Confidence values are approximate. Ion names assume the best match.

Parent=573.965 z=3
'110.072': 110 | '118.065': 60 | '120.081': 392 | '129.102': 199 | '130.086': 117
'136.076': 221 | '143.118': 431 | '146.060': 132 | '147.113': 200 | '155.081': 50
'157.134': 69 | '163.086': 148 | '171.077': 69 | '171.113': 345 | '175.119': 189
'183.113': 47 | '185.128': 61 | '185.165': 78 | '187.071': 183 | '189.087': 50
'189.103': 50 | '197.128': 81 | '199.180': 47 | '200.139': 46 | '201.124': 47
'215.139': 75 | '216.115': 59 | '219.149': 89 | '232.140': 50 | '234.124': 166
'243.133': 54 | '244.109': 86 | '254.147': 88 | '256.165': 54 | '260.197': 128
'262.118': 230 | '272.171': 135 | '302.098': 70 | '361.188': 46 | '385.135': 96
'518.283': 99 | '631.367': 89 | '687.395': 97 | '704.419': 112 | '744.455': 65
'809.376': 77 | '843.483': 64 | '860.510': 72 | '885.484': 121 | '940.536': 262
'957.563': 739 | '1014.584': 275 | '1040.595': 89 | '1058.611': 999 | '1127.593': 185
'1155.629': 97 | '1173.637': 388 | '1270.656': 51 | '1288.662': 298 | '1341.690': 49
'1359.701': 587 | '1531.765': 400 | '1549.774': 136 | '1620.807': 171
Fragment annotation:
Y immonium	136.076
a2+	143.118
int PG	155.081
b2+	171.113
y1+	175.119
int AD	187.071
int AW[+3.9949]-CO	234.124
int AW[+3.9949]	262.118
y2+	272.171
int ADD	302.098
b3+	361.188
y5-NH3+	687.395
y5+	704.419
y7-NH3+	843.483
y7+	860.510
y8-NH3+	940.536
y8+	957.563
y9-H2O+	1040.595
y9+	1058.611
y10-H2O+	1155.629
y10+	1173.637
y11-H2O+	1270.656
y11+	1288.662
y12-H2O+	1341.690
y12+	1359.701
y13-H2O+	1531.765
y13+	1549.774
y14+	1620.807
Interpretation: VAW[+3.9949]ADDTPGVLYRPR
Confidence: probable, 90%
Modifications: oxidation to kynurenine on W3
Precursor neutral mass: 1718.873 Da
Order not fixed by the main ion series: G9-V10, L11-R13

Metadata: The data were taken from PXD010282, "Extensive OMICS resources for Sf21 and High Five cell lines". Species in the dataset: Spodoptera frugiperda and Trichoplusia ni. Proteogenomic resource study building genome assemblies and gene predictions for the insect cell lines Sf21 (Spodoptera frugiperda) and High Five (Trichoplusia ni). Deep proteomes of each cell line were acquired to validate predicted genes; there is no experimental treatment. Sample conditions: strain: Sf21; material: cells; extract: tryptic peptides, high pH reversed-phase prefractionated; method: MaxQuant Andromeda peak list, HCD FTMS. Protein cleavage by trypsin. Where isotope peaks gave a fragment's charge, it was converted to its singly charged m/z.